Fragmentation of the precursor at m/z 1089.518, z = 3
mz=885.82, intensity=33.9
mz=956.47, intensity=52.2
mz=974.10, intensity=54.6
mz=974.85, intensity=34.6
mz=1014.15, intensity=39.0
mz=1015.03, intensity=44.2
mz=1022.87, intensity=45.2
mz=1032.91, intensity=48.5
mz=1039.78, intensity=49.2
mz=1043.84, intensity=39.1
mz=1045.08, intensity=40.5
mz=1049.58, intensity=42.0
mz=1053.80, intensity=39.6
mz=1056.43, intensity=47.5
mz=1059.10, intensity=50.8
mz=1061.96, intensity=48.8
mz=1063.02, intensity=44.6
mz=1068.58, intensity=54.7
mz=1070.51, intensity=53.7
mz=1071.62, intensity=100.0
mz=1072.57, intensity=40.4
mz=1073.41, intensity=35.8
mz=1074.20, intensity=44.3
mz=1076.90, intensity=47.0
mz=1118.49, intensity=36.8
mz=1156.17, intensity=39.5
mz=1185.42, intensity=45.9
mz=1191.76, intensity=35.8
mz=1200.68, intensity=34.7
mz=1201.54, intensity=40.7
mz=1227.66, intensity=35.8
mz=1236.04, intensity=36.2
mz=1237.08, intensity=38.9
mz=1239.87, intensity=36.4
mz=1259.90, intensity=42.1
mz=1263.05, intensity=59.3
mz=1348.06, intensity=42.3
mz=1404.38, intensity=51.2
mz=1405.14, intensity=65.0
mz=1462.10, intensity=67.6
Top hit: VLADDNFNHGYNAATGAFENLM[Oxidation]AAGIIDPTK (good, 90%)
Formula: C143H216N38O48S; Calculated mass: 3265.5350 Da; Explained intensity: 5%
Ion assignments: b22^2 = 1191.76, b27^2 = 1404.38

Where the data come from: Organism of origin: Selaginella moellendorffii. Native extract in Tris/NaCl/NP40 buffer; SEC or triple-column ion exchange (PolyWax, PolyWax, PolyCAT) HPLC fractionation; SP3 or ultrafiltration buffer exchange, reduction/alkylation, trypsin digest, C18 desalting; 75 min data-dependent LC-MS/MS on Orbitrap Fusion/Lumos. The sample: run type: fraction series; material: green tissue; extract: native protein extract, size exclusion chromatography; fraction: SEC fraction 23. Cleaved with trypsin. The instrument was Orbitrap Fusion Lumos. The fragment scans are low resolution (about ±0.5 m/z).